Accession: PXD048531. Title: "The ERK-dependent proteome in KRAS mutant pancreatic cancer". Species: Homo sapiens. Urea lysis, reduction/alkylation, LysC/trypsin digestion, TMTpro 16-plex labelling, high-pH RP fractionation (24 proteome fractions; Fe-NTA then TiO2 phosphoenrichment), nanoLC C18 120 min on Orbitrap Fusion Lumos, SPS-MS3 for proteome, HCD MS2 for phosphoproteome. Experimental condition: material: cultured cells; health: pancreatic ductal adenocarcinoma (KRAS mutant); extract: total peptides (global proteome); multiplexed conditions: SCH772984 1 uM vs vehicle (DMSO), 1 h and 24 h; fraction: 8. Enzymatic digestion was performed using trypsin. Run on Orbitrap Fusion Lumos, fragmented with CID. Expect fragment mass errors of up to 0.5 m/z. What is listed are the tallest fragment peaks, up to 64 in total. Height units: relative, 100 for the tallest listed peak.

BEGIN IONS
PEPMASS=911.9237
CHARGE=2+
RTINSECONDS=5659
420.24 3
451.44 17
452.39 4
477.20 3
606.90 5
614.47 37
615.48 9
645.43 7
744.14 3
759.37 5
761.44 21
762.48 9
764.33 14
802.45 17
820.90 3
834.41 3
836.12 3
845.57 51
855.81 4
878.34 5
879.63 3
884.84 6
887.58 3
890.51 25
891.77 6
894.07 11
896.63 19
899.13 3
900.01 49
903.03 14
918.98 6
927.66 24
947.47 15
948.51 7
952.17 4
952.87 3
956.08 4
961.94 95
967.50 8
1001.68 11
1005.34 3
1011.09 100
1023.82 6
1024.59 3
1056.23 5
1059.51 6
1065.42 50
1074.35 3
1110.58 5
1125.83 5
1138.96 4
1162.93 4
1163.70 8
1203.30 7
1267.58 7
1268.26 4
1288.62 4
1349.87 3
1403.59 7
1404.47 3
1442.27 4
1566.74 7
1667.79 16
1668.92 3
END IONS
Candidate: [TMTpro]-WC[Carbamidomethyl]IYPTYDYTH
Conf.: strong, 90%
PTMs: a TMTpro tag on the N-terminus and carbamidomethylation on C2; Theoretical neutral mass: 1821.8357 Da; Precursor mass error: -1.6 ppm; Explained intensity: 16%; Backbone bonds with an ion: 6 of 10; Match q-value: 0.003; From protein: Glutamine--tRNA ligase (QARS1, P47897); Termini: one end was not made by the enzyme
Labelled peaks:
420.24 y3
896.63 y7
1059.51 y8
764.33 b3
927.66 b4
1288.62 b7
1403.59 b8
1566.74 b9
1667.79 b10
878.34 y7-H2O
903.03 precursor-H2O 2+
1404.47 b8 M+1
1668.92 b10 M+1